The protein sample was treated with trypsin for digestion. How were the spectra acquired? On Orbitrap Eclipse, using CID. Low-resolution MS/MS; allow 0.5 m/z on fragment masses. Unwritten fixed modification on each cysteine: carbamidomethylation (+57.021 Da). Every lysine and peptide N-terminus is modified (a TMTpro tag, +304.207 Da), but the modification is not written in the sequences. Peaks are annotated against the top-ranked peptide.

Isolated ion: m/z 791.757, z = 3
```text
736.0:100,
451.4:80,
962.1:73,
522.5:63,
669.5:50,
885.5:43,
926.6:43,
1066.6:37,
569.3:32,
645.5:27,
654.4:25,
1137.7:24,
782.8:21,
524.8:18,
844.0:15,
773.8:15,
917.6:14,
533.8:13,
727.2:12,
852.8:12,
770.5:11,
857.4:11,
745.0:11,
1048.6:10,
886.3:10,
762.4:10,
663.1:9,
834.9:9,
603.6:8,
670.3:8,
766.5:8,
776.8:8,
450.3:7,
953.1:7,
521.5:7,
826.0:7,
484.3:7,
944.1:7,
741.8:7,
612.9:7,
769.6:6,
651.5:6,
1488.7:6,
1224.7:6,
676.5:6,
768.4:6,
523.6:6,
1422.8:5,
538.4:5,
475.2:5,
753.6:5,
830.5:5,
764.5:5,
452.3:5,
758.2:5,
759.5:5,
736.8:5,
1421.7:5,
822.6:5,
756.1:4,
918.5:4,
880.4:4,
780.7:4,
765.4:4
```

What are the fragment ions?
451.4 y1 +K; 522.5 y2 +A; 669.5 y3 +F; 885.5 y5 +SE; 1048.6 y6 +Y; 524.8 y6^2; 766.5 b4; 880.4 b5 +N; 1066.6 b7 +SV; 1137.7 b8 +A; 569.3 b8^2; 1224.7 b9 +S; 612.9 b9^2; 1488.7 b11 +TY; 745.0 b11^2; 852.8 b13^2 +SE; 926.6 b14^2 +F; 962.1 b15^2 +A; 651.5 y3-H2O; 645.5 y9-H2O^2; 736.0 b11-H2O^2; 844.0 b13-H2O^2; 917.6 b14-H2O^2; 953.1 b15-H2O^2; 538.4 a2; 654.4 y9^2 or b10-H2O^2; 452.3 y1 13C; 523.6 y2 13C; 670.3 y3 13C; 886.3 y5 13C

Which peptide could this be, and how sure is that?
NFSINSVASTYSEFAK, confident, 99%

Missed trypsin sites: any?
No.